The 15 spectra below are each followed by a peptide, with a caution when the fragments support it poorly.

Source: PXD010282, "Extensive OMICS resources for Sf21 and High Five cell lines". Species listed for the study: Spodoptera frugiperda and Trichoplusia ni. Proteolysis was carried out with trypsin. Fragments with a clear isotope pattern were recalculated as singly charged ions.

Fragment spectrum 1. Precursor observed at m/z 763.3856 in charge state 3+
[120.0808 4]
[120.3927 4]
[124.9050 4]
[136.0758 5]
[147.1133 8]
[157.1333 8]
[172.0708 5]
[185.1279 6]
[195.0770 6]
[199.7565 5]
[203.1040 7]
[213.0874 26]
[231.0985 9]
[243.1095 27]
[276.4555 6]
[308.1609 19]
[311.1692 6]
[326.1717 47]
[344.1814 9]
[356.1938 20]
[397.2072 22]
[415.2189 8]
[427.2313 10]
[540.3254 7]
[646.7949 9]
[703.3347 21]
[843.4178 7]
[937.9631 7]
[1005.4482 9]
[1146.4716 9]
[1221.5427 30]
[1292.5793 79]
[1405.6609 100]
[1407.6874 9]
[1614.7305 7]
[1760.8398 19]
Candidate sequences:
1. ETIALGNAILASEYHSNDEIK - highly likely
Monoisotopic mass: 2287.1332 Da
From protein: Exosome complex component RRP40 (LOC113501751, A0A7E5WF35)
Protein positions: 201-221
Precursor neutral mass: 2287.135 Da
What each peak is: 136.0758: imm. Y; 147.1133: y1+; 157.1333: internal IA-CO; 172.0708: internal GN; 185.1279: internal IA; 203.1040: a2+; 213.0874: b2-H2O+; 231.0985: b2+; 243.1095: internal GNA; 326.1717: b3-H2O+; 344.1814: b3+; 356.1938: internal ALGN; 397.2072: b4-H2O+; 415.2189: b4+; 646.7949: y11++; 703.3347: y12++; 843.4178: y15-H2O++; 1221.5427: y10+; 1292.5793: y11+; 1405.6609: y12+; 1760.8398: y16+

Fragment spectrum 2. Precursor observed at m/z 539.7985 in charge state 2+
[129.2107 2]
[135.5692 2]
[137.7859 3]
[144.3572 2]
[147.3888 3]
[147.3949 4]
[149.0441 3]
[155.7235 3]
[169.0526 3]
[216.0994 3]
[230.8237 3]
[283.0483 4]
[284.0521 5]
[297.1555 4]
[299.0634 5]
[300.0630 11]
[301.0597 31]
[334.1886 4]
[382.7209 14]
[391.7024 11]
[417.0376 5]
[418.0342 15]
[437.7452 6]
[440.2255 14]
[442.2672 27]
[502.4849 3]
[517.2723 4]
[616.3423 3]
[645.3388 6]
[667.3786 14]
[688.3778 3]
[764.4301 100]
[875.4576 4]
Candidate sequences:
1. VSQPPQPPTK - highly likely
Monoisotopic mass: 1077.5819 Da
From protein: Carboxylic ester hydrolase (LOC113492800, A0A7E5VDA2)
Protein positions: 538-547
Precursor neutral mass: 1077.582 Da
What each peak is: 216.0994: internal SQ; 297.1555: b3-H2O+; 334.1886: y6++; 382.7209: y7++; 437.7452: y8-H2O++; 442.2672: y4+; 667.3786: y6+; 764.4301: y7+; 875.4576: y8-NH3+

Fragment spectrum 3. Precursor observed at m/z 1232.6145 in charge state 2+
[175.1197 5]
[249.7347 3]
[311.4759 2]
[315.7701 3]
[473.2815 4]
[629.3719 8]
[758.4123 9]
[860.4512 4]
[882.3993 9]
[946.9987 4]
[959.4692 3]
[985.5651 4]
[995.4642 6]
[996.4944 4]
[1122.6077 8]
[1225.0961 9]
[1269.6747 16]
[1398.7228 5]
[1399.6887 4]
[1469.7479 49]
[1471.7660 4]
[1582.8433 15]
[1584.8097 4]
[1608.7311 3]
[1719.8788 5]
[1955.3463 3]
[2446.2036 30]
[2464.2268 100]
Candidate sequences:
1. NETLDATHLAEFHQVEGVIANR - highly likely
Monoisotopic mass: 2463.2142 Da
From protein: phenylalanine--tRNA ligase (LOC113496381, A0A7E5VSX5)
Protein positions: 353-374
Precursor neutral mass: 2463.214 Da
What each peak is: 175.1197: y1+; 473.2815: y4+; 629.3719: y6+; 758.4123: y7+; 860.4512: y15++; 882.3993: b8+; 995.4642: b9+; 996.4944: b18++; 1122.6077: y10+; 1269.6747: y11+; 1398.7228: y12+; 1469.7479: y13+; 1582.8433: y14+; 1719.8788: y15+; 2464.2268: precursor+

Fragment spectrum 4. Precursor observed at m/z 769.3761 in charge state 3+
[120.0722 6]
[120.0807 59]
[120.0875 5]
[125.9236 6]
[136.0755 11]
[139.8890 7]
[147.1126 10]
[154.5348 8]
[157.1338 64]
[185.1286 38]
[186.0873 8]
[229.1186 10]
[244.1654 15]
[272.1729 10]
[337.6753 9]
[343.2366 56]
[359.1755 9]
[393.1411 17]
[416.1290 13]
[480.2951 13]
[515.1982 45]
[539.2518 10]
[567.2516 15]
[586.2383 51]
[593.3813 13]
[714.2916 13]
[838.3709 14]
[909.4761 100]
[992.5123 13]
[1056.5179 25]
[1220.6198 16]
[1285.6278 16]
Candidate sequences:
1. ALFGQNDYIDIM(ox)GSGDLHPVK - highly likely
Monoisotopic mass: 2305.1049 Da
From protein: Large ribosomal subunit protein mL51 (LOC113492582, A0A7E5VC80)
Protein positions: 71-91
Precursor neutral mass: 2305.106 Da
What each peak is: 120.0807: imm. F; 136.0755: imm. Y; 147.1126: y1+; 157.1338: a2+; 185.1286: b2+; 186.0873: internal GQ; 229.1186: internal ID; 343.2366: y3+; 393.1411: internal NDY; 480.2951: y4+; 593.3813: y5+; 909.4761: y9+; 1056.5179: y10+

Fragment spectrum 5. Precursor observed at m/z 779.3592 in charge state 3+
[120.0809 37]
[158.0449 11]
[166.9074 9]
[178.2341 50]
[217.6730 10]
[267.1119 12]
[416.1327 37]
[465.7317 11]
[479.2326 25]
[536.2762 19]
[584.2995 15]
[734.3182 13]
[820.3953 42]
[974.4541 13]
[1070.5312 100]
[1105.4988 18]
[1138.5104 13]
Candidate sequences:
1. RPAPPDADHLPPPGFNDNMFM - about even
Precursor neutral mass: 2335.056 Da
What each peak is: 120.0809: imm. F; 479.2326: b9++; 584.2995: b11++; 820.3953: b8+; 1070.5312: b10+

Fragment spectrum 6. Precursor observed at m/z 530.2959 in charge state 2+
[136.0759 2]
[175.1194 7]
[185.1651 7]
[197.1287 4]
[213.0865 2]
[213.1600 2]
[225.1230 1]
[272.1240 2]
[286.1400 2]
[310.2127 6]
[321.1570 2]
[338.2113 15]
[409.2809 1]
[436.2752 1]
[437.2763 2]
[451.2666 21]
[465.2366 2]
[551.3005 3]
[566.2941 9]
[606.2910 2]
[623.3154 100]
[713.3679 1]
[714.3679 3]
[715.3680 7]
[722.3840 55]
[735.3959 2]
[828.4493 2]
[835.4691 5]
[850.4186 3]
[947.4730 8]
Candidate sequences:
1. (pyro)-QIIVGDLYR - almost certain
Monoisotopic mass: 1058.5760 Da
From protein: Protein bcn92 (LOC113500073, A0A7E5W7E9)
Protein positions: 69-77
Precursor neutral mass: 1058.577 Da
What each peak is: 136.0759: imm. Y; 175.1194: y1+; 185.1651: internal IV-CO; 197.1287: a2+; 213.1600: internal IV; 225.1230: b2+; 272.1240: internal VGD; 286.1400: internal GDL; 310.2127: a3+; 321.1570: y2-NH3+; 338.2113: b3+; 409.2809: a4+; 437.2763: b4+; 451.2666: y3+; 566.2941: y4+; 606.2910: y5-NH3+; 623.3154: y5+; 722.3840: y6+; 835.4691: y7+

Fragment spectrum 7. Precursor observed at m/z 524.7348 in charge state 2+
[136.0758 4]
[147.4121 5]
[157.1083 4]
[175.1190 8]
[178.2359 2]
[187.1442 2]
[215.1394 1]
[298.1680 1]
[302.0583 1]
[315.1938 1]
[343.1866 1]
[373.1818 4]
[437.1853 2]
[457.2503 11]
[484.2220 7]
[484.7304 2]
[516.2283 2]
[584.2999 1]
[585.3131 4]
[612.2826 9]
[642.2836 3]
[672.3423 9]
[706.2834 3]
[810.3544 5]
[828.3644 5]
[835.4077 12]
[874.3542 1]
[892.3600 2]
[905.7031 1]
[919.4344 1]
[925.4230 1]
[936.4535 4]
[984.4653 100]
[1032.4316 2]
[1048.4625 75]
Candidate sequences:
1. RWPGDM(ox)DR - highly likely
Monoisotopic mass: 1047.4556 Da
Precursor neutral mass: 1047.455 Da
What each peak is: 157.1083: y1-H2O+; 175.1190: y1+; 315.1938: a2+; 343.1866: b2+; 373.1818: y3-CH4SO+; 437.1853: y3+; 516.2283: precursor-NH3++; 612.2826: b5+; 642.2836: y6-CH4SO+; 706.2834: y6+; 810.3544: b7-CH4SO+; 828.3644: y7-CH4SO+; 874.3542: b7+; 892.3600: y7+; 1048.4625: precursor+

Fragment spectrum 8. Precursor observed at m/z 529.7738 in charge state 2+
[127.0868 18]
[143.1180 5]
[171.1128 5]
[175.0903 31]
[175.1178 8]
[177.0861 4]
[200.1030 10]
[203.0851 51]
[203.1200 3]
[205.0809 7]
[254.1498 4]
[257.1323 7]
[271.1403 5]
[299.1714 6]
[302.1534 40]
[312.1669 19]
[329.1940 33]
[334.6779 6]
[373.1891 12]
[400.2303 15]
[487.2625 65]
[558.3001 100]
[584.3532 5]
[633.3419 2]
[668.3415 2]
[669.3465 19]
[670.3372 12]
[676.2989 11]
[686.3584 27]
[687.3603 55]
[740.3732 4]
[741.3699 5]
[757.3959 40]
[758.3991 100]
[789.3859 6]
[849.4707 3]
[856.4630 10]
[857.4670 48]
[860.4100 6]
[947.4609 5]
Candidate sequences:
1. AMVAQASAPGR - almost certain
Monoisotopic mass: 1057.5339 Da
Precursor neutral mass: 1057.533 Da
What each peak is: 143.1180: internal VA-CO; 171.1128: internal VA; 175.0903: a2+; 175.1178: y1+; 200.1030: internal AQ; 203.0851: b2+; 271.1403: y6-NH3++; 299.1714: internal VAQ; 302.1534: b3+; 312.1669: y3-NH3+; 329.1940: y3+; 334.6779: y7-H2O++; 373.1891: b4+; 400.2303: y4+; 487.2625: y5+; 558.3001: y6+; 668.3415: y7-H2O+; 686.3584: y7+; 740.3732: y8-NH3+; 757.3959: y8+; 856.4630: y9+

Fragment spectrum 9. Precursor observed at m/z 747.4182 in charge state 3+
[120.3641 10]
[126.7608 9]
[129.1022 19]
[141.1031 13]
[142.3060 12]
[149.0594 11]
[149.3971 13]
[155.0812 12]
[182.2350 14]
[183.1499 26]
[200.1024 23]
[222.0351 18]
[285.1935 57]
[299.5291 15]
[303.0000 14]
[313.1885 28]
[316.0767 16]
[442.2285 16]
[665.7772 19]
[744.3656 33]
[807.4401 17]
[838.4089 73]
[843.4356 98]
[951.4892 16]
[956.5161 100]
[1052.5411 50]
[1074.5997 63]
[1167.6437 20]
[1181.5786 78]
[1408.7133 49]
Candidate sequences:
1. KPAPIPLNENPLLVNNNGPTK - about even
Precursor neutral mass: 2239.233 Da
What each peak is: 129.1022: y1-H2O+; 744.3656: y7+; 843.4356: y8+; 956.5161: y9+; 1074.5997: b10+

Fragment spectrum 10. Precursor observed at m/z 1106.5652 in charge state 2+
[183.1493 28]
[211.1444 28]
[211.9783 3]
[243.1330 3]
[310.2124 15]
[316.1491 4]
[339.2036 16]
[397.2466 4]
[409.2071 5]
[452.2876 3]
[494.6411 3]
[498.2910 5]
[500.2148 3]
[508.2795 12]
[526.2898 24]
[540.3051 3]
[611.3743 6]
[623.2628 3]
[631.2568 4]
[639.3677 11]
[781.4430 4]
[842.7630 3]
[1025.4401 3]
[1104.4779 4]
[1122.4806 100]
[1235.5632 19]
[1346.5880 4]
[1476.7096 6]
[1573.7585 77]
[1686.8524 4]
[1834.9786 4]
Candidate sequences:
1. PIVSELPLQIPLC(cam)EMDTEK - highly likely
Monoisotopic mass: 2211.1167 Da
Precursor neutral mass: 2211.116 Da
What each peak is: 183.1493: a2+; 211.1444: b2+; 243.1330: internal EL; 310.2124: b3+; 316.1491: internal VSE; 339.2036: internal PLQ; 397.2466: b4+; 452.2876: internal LPLQ; 498.2910: a5+; 500.2148: internal PLC(cam)E; 508.2795: b5-H2O+; 526.2898: b5+; 611.3743: a6+; 623.2628: y5+; 631.2568: internal PLC(cam)EM; 639.3677: b6+; 1025.4401: y8+; 1104.4779: y9-H2O+; 1122.4806: y9+; 1235.5632: y10+; 1346.5880: y11-NH3+; 1476.7096: y12+; 1573.7585: y13+; 1686.8524: y14+

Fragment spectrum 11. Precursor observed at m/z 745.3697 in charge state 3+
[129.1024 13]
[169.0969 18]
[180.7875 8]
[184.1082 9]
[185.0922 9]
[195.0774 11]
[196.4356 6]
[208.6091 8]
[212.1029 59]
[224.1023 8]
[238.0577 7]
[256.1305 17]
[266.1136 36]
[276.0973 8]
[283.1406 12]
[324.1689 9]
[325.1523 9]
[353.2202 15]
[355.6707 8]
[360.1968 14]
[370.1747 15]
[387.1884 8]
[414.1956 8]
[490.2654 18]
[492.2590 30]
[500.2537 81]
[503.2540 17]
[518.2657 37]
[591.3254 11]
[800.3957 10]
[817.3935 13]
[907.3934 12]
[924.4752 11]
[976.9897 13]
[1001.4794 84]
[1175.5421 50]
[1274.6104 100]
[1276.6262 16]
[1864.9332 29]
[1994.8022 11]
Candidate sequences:
1. NPASPAVSHVVSSPSQWNQNK - highly likely
Monoisotopic mass: 2233.0876 Da
From protein: Chromodomain-helicase-DNA-binding protein 7 (LOC113501251, A0A7E5WBN9)
Protein positions: 458-478
Precursor neutral mass: 2233.087 Da
What each peak is: 129.1024: y1-H2O+; 169.0969: internal PA; 184.1082: a2+; 185.0922: internal SP; 195.0774: b2-NH3+; 212.1029: b2+; 256.1305: internal PAS; 266.1136: b3-NH3+; 283.1406: b3+; 324.1689: internal VSH; 370.1747: b4+; 492.2590: internal PAVSH; 503.2540: y4+; 591.3254: internal PAVSHV; 817.3935: y6+; 1001.4794: y8+; 1175.5421: y10+; 1274.6104: y11+; 1864.9332: y17+

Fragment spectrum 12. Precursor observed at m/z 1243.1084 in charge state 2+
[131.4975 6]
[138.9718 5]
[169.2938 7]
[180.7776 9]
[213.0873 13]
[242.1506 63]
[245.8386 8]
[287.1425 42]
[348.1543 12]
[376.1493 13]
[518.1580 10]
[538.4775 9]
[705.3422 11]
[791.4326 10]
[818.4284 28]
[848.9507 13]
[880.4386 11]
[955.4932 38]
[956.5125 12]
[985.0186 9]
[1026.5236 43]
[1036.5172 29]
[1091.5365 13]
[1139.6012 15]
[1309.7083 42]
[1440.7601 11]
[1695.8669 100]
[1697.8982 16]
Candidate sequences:
1. (ac)-MIQPDYPSAMGLLAHLNSDELK - highly likely
Monoisotopic mass: 2484.2029 Da
From protein: Vacuolar protein sorting-associated protein 37C (LOC113494446, A0A7E5VJW1)
Protein positions: 1-22
Precursor neutral mass: 2484.202 Da
What each peak is: 213.0873: internal PD; 242.1506: internal IQ; 287.1425: b2+; 348.1543: internal YPS; 376.1493: internal PDY; 705.3422: y6+; 818.4284: y7+; 955.4932: y8+; 1026.5236: y9+; 1091.5365: y20-NH3++; 1139.6012: y10+; 1309.7083: y12+; 1440.7601: y13+; 1695.8669: y16+

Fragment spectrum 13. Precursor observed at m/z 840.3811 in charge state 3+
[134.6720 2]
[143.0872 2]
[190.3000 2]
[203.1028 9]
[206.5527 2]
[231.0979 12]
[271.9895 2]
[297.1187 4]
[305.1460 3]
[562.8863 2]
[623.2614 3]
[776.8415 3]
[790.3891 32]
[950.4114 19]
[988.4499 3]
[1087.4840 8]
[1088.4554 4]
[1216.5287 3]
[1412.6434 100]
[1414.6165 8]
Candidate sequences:
1. TEGQQFETSVPVEHC(cam)PSITGC(cam)R - highly likely
Monoisotopic mass: 2518.1217 Da
From protein: LOW QUALITY PROTEIN: laminin subunit alpha (LOC113499980, A0A7E5W722)
Protein positions: 1158-1179
Precursor neutral mass: 2518.121 Da
What each peak is: 203.1028: a2+; 231.0979: b2+; 623.2614: internal PVEHC(cam); 776.8415: b14-NH3++; 790.3891: y7+; 950.4114: y8+; 988.4499: y17++; 1087.4840: y9+; 1216.5287: y10+; 1412.6434: y12+

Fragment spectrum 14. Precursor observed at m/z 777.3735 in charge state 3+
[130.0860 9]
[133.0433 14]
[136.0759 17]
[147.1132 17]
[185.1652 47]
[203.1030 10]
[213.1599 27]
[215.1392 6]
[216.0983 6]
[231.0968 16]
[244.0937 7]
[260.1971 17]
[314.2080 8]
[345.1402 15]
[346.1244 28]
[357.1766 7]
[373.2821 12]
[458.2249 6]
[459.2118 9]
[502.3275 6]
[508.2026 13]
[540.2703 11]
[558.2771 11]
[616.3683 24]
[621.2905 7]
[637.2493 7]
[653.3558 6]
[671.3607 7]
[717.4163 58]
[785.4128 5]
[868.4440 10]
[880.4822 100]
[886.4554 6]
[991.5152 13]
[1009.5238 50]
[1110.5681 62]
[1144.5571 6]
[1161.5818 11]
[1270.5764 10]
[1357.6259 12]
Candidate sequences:
1. VLTEDLGGTSSC(cam)TEYTNEIIK - almost certain
Monoisotopic mass: 2329.0995 Da
From protein: Isocitrate dehydrogenase [NAD] subunit, mitochondrial (LOC113493780, A0A7E5VH01)
Protein positions: 366-386
Precursor neutral mass: 2329.099 Da
What each peak is: 130.0860: y1-NH3+; 133.0433: imm. C(cam); 136.0759: imm. Y; 147.1132: y1+; 185.1652: a2+; 203.1030: internal TE-CO; 213.1599: b2+; 215.1392: internal LT; 216.0983: internal TN; 231.0968: internal TE; 244.0937: internal NE; 260.1971: y2+; 314.2080: b3+; 345.1402: internal TNE; 346.1244: internal TED; 357.1766: internal NEI; 373.2821: y3+; 458.2249: internal TNEI; 459.2118: internal LTED; 502.3275: y4+; 508.2026: internal EYTN; 540.2703: b5-H2O+; 558.2771: b5+; 616.3683: y5+; 653.3558: b6-H2O+; 671.3607: b6+; 717.4163: y6+; 785.4128: b8+; 868.4440: b9-H2O+; 880.4822: y7+; 886.4554: b9+; 991.5152: y8-H2O+; 1009.5238: y8+; 1110.5681: y9+; 1357.6259: y11+

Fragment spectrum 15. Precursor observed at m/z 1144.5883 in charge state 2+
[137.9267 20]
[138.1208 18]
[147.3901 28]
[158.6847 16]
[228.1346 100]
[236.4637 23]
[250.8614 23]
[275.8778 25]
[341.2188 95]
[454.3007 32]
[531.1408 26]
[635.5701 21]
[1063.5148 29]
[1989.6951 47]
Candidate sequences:
1. VQLLQSNTEIVNTTDKNENK - about even
Precursor neutral mass: 2287.162 Da
What each peak is: 228.1346: b2+; 341.2188: b3+; 454.3007: b4+; 1063.5148: y9+